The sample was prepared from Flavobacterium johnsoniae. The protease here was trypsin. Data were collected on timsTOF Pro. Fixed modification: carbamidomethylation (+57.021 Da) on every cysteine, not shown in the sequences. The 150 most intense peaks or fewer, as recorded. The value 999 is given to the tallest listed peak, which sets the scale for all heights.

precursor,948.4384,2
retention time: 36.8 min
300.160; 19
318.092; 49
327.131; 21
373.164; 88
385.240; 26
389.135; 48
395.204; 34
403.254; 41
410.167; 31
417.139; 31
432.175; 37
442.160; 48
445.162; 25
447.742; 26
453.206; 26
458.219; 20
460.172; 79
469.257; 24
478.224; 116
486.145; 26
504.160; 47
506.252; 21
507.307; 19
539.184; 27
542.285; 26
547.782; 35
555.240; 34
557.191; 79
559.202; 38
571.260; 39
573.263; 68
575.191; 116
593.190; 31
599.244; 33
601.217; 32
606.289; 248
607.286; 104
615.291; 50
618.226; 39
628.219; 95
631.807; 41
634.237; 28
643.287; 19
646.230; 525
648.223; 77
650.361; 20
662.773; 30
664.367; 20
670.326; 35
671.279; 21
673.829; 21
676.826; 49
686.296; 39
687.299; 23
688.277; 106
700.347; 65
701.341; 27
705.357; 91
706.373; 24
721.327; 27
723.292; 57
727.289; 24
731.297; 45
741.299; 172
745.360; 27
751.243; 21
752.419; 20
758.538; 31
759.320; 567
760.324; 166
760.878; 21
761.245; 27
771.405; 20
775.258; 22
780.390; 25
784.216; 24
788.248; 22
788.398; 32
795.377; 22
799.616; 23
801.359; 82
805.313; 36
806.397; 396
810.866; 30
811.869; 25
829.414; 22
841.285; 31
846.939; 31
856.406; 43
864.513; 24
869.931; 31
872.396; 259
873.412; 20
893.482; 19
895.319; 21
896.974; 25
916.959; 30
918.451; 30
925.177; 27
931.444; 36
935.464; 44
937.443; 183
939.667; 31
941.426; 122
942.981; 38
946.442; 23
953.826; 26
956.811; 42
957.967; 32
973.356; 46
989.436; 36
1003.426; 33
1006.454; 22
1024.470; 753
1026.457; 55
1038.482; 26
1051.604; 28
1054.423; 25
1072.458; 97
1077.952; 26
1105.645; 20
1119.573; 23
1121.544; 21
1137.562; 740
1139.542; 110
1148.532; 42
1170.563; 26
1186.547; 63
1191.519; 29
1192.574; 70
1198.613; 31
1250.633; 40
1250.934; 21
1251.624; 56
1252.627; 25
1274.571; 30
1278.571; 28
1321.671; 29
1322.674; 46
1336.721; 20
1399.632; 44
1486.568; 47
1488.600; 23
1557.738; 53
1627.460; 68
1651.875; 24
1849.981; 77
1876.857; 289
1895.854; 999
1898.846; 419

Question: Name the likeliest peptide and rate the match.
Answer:
  ADADSDAIISMTVQSDTR, secure

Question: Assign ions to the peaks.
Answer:
478.224,y4
606.289,y5
705.357,y6
806.397,y7
937.443,y8
1024.470,y9
1137.562,y10
1250.633,y11
1321.671,y12
460.172,b5
575.191,b6
646.230,b7
759.320,b8
872.396,b9
1191.519,b12
788.398,y7-H2O
1006.454,y9-H2O
810.866,y15-H2O 2+
442.160,b5-H2O
557.191,b6-H2O
628.219,b7-H2O
741.299,b8-H2O
941.426,b10-H2O
1072.458,b11-H2O
432.175,a5
1895.854,p
318.092,DSD internal
760.324,b8 isotope
1322.674,y12 isotope

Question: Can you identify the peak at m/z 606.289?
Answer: That's y5 at m/z 606.289, in other words the last 5 residues (QSDTR), charge 1+.